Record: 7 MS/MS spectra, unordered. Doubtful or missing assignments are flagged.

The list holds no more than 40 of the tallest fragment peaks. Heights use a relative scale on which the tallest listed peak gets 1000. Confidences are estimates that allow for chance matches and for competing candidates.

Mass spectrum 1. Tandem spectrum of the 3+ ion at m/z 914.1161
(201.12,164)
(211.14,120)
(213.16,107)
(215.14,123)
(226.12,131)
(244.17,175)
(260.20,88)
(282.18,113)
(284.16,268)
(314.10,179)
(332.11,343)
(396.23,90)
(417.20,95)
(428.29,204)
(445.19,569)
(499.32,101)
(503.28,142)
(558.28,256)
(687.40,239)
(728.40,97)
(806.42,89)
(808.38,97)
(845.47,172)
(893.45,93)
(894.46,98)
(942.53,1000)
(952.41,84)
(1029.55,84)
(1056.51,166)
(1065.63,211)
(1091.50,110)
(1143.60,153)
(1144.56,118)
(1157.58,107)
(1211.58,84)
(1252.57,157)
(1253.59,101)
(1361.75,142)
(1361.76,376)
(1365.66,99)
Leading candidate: IVAYLQ[Deamidated]SFDEITAMTGDGVNDAPALK [possible, 60%]; alternatively IVAYLQSFDEITAMTGDGVNDAPALK at M+1 [unlikely, 25%]
Precursor neutral mass: 2739.326 Da
Ions assigned, assuming the first: y2 = 260.20 | y4 = 428.29 | y5 = 499.32 | y7 = 728.40 | y12 = 1157.58 | b2 = 213.16

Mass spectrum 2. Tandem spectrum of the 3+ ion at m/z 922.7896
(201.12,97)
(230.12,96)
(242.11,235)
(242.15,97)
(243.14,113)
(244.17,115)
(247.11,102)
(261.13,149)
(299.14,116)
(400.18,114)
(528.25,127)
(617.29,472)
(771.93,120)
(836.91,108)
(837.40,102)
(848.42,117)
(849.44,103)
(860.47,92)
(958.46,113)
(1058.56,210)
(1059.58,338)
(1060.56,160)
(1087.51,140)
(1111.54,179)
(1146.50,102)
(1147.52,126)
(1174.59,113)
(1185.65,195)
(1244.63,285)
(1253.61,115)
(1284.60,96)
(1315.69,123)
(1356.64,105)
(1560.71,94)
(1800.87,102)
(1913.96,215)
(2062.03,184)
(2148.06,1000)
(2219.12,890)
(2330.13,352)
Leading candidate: GTTGTQASFLQLFQGDHDKVEELDK at M+2 [likely, 75%]; alternatively GTTGTQASFLQLFQ[Deamidated]GDHDKVEELDK at M+1 [unlikely, 10%]
Precursor neutral mass: 2765.347 Da (M+2 peak)
Ions assigned, assuming the first: y7 = 860.47 | y11 = 1284.60 | y14++ = 836.91 | y15 = 1800.87 | y16 = 1913.96 | y18 = 2148.06 | y19 = 2219.12 | b7 = 617.29 | y8-NH3 = 958.46 | y20-NH3 = 2330.13 | b3-H2O = 242.11 | b4-H2O = 299.14 | b5-H2O = 400.18 | b6-H2O = 528.25 | int. TQ = 230.12 | int. LQ = 242.15 | int. EL = 243.14

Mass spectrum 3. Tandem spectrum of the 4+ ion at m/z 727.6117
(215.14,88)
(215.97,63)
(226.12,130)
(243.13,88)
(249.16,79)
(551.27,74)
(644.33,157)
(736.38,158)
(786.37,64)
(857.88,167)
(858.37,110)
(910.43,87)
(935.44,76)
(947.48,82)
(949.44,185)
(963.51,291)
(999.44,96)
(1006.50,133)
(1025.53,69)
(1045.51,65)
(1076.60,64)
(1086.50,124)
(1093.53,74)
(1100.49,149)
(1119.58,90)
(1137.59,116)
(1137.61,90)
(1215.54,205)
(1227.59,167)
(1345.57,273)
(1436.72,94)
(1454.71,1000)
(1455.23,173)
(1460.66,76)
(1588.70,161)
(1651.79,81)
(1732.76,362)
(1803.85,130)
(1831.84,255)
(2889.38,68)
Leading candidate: TREGNDLYHEMIESGVINLK[Carbamidomethyl]DTTSK [possible, 40%]
Precursor neutral mass: 2906.418 Da
Ions assigned: y5 = 551.27 | y6 = 736.38 | y8 = 963.51 | y9 = 1076.60 | b7 = 786.37 | b8 = 949.44 | b9 = 1086.50 | b10 = 1215.54 | b13 = 1588.70 | b15 = 1732.76 | b16 = 1831.84 | b15-H2O++ = 857.88 | b15-NH3++ = 858.37 | b21-H2O++ = 1227.59

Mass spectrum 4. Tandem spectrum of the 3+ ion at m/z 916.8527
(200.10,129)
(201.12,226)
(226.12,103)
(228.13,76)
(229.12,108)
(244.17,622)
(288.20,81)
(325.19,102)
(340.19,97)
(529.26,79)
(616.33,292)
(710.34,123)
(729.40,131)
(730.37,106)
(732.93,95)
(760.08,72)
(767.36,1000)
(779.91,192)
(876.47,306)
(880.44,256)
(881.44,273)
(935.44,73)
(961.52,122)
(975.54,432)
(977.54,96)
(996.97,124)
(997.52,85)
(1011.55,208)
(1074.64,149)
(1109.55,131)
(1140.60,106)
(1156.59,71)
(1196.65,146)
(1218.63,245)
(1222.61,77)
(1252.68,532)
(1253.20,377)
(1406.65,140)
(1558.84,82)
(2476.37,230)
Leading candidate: RDERPLFPQILVSIEQVQ[Deamidated]ELLPK [unlikely, 30%]; alternatively RDERPLFPQILVSIEQVQELLPK at M+1 [unlikely, 20%]
Precursor neutral mass: 2747.536 Da
Ions assigned, assuming the first: y2 = 244.17 | b8 = 1011.55 | b10 = 1252.68 | b12++ = 732.93 | b16++ = 961.52 | b20++ = 1196.65 | b21++ = 1253.20

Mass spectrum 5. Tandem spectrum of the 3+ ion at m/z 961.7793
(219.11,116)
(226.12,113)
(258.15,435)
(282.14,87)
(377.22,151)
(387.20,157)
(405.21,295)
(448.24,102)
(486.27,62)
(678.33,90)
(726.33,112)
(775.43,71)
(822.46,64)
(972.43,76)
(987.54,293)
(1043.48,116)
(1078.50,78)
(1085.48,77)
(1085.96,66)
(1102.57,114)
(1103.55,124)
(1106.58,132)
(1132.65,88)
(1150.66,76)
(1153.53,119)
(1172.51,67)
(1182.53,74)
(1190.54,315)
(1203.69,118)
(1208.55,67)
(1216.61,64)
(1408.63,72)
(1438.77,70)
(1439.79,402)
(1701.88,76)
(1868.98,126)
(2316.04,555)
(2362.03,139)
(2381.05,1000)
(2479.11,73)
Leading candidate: SVAFVPISGWHGDNMLEASSNM[Oxidation]GWFK [probable, 85%]
Molecular formula: C130H187N33O38S2
Mass error: +0.2 ppm
Bond coverage: 7 of 25
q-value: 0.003
Precursor neutral mass: 2882.316 Da
Specificity: one end was not made by the enzyme
Ions assigned: y8 = 972.43 | y9 = 1043.48 | y10 = 1172.51 | y19++ = 1085.48 | y21++ = 1190.54 | y22 = 2479.11 | b3 = 258.15 | b4 = 405.21 | y21-H2O = 2362.03 | b4-H2O = 387.20 | b5-H2O = 486.27 | a4 = 377.22

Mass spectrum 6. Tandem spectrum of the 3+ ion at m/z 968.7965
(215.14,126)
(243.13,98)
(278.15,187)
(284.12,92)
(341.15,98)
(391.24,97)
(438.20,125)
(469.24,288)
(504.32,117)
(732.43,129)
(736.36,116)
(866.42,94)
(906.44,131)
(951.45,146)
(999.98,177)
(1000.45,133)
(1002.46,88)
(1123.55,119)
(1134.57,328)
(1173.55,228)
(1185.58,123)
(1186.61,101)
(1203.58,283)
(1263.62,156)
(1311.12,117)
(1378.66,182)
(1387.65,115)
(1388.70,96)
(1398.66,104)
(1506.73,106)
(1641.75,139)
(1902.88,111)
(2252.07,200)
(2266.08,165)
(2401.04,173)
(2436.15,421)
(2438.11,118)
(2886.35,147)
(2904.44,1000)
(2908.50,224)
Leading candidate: GPEGKP[Oxidation]GPP[Oxidation]GPP[Oxidation]GPQGADEC[Carbamidomethyl]EILDIIMK [likely, 65%]
Precursor neutral mass: 2903.368 Da
Ions assigned: y2 = 278.15 | y3 = 391.24 | y4 = 504.32 | y6 = 732.43 | y10 = 1263.62 | y11 = 1378.66 | y13 = 1506.73 | y15++ = 866.42 | y17++ = 951.45 | y18++ = 999.98 | y21 = 2266.08 | y23 = 2436.15 | y25++ = 1311.12 | b3 = 284.12 | b4 = 341.15 | b5 = 469.24 | b8 = 736.36 | b10 = 906.44 | b13 = 1173.55 | b15 = 1398.66 | b18 = 1641.75 | b24 = 2401.04 | int. EI-CO = 215.14 | int. EI = 243.13 | int. P[Oxidation]GPP[Oxidation]G = 438.20

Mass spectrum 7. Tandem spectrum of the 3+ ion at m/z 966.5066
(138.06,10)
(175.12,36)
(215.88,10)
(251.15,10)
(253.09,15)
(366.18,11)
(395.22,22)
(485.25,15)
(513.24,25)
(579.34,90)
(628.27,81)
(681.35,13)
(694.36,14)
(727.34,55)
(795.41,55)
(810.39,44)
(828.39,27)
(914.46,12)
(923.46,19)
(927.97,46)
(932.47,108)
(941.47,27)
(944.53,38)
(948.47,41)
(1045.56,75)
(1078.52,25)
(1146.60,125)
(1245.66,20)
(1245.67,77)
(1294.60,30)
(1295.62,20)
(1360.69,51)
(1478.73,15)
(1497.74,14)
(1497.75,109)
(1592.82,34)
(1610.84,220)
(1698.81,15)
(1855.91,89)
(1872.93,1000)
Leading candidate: FDIHDVTLHTDAIHRGGGQIIPTARR at M+1 [possible, 50%]; alternatively FDIHDVTLHTDAIHRGGGQ[Deamidated]IIPTARR [possible, 40%]
Precursor neutral mass: 2896.498 Da (M+1 peak)
Ions assigned, assuming the first: y1 = 175.12 | b4 = 513.24 | b5 = 628.27 | b6 = 727.34 | b7 = 828.39 | b8 = 941.47 | b9 = 1078.52 | b11 = 1294.60 | b13 = 1478.73 | b8-H2O = 923.46 | a4 = 485.25

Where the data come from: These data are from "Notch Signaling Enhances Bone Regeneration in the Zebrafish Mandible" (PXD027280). Species of origin: Danio rerio. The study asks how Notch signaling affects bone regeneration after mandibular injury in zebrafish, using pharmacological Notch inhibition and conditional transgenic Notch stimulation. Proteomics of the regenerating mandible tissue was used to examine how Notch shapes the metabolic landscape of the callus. Proteins were cut into peptides with trypsin. Instrument used: Q Exactive HF. Processing: isotope clusters collapsed and converted to charge 1; other peaks left as measured.